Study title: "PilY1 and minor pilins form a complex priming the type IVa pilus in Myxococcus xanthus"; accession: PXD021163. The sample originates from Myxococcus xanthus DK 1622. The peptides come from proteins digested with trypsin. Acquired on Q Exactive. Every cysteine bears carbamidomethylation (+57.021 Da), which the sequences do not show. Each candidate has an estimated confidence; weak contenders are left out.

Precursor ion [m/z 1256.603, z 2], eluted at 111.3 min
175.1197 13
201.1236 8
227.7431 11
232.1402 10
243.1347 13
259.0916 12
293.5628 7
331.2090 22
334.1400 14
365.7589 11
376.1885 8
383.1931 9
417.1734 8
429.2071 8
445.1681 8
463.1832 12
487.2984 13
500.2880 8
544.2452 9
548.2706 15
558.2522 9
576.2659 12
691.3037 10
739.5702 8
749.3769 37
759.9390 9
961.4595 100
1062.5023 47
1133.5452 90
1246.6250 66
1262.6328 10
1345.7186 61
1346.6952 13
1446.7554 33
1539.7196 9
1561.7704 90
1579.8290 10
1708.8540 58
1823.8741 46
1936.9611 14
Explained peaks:
  175.12 y1
  201.12 internal-TV
  232.14 y2
  243.13 b2
  259.09 internal-EE
  331.21 y3
  334.14 internal-EGF
  376.19 internal-FLD
  463.18 internal-EEGF
  487.30 y5
  548.27 a5
  558.25 b5-H2O
  576.27 b5
  749.38 y7
  961.46 y9
  1062.50 y10
  1133.55 y11
  1246.63 y12
  1345.72 y13
  1446.76 y14
  1561.77 y15
  1708.85 y16
  1823.87 y17
  1936.96 y18
Best candidate: IEEGFLDFDTVIATPDMMGVVGR (very likely)
Explained intensity: 85%; Bonds covered: 16 of 22; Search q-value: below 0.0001; Protein's organism: Myxococcus xanthus; Residues the ladder does not order: I1-E2, E3-F5, P15-D16, G19-V20